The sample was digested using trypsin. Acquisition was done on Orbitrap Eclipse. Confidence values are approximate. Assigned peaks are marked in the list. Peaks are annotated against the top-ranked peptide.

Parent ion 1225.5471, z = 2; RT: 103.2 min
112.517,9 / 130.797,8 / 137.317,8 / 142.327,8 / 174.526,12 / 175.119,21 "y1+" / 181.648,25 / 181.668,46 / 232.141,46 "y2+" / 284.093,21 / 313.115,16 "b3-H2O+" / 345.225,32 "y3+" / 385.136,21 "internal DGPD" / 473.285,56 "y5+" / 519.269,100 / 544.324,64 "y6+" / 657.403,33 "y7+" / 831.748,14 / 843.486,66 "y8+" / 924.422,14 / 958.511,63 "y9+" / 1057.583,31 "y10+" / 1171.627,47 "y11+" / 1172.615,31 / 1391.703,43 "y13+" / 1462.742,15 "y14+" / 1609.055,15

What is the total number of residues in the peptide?
A total of 24 residues.

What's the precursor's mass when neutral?
That works out to 2449.080 Da: (m/z − 1.00728) × 2.

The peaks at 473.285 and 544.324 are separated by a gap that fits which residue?
Here the gap is 71.039, a match for alanine (A) with its residue mass of 71.037.

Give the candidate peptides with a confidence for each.
DSQTGDGPDDAGYNVDWLAGAIGR
ID confidence: 99%

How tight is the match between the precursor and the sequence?
From the calculated m/z, 1225.5464, an error of +0.6 ppm follows.

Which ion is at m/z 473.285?
The ion y5+ accounts for m/z 473.285: the last 5 residues (GAIGR), charge 1+.

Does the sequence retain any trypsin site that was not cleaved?
No missed cleavages.

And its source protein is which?
2-oxoadipate dioxygenase/decarboxylase (Rv3292, P9WL01), residues 374 to 397.